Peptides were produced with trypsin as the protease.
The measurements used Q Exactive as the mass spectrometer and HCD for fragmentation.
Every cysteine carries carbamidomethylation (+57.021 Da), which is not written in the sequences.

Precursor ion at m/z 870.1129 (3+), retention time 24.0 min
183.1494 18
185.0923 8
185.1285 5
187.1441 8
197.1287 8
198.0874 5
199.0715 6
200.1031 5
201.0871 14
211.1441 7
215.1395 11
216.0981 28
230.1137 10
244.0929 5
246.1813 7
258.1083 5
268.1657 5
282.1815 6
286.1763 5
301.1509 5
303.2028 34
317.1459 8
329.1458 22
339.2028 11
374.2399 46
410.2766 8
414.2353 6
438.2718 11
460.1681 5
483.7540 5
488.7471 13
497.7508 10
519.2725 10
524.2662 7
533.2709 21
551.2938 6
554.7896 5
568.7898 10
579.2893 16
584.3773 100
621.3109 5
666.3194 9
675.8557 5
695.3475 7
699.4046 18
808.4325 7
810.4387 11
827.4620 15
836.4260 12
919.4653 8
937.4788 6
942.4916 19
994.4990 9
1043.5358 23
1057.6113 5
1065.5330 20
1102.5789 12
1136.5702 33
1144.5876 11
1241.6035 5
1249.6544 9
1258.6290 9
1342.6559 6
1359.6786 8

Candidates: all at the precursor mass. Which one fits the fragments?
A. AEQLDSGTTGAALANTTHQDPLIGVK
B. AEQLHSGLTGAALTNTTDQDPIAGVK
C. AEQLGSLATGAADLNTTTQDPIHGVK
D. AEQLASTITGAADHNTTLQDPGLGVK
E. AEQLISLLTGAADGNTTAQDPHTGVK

Answer: B
The matched b and y ions number 4 for A, 26 for B, 4 for C, 5 for D and 4 for E.

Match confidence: 0.99
Fragment matches: y2 +VK at 246.1813 | y3 +G at 303.2028 | y4 +A at 374.2399 | y6 +PI at 584.3773 | y7 +D at 699.4046 | y8 +Q at 827.4620 | y8(2+) at 414.2353 | y9 +D at 942.4916 | y10 +T at 1043.5358 | y11 +T at 1144.5876 | y12 +N at 1258.6290 | y13 +T at 1359.6786 | b2 +AE at 201.0871 | b3 +Q at 329.1458 | b5 +LH at 579.2893 | b6 +S at 666.3194 | b8 +GL at 836.4260 | b9 +T at 937.4788 | b10 +G at 994.4990 | b10(2+) at 497.7508 | b11 +A at 1065.5330 | b11(2+) at 533.2709 | b12 +A at 1136.5702 | b12(2+) at 568.7898 | b13 +L at 1249.6544 | b14(2+) +T at 675.8557 | y3-NH3 at 286.1763 | y8-NH3 at 810.4387 | y12-NH3 at 1241.6035 | y12-NH3(2+) at 621.3109 | y13-NH3 at 1342.6559 | b9-H2O at 919.4653 | b10-H2O(2+) at 488.7471 | b11-H2O(2+) at 524.2662 | a3 at 301.1509 | a5 at 551.2938 | a8 at 808.4325 | PI-CO internal at 183.1494 | AL internal at 185.1285 | LT-CO internal at 187.1441 | LT-H2O internal at 197.1287 | TN-H2O internal at 198.0874 | GAA internal at 200.1031 | PI internal at 211.1441 | LT internal at 215.1395 | TN internal at 216.0981 | TGA internal at 230.1137 | DQ internal at 244.0929 | EQ internal at 258.1083 | PIA internal at 282.1815 | TNT internal at 317.1459 | PIAG internal at 339.2028 | PIAGV internal at 438.2718 | TDQD internal at 460.1681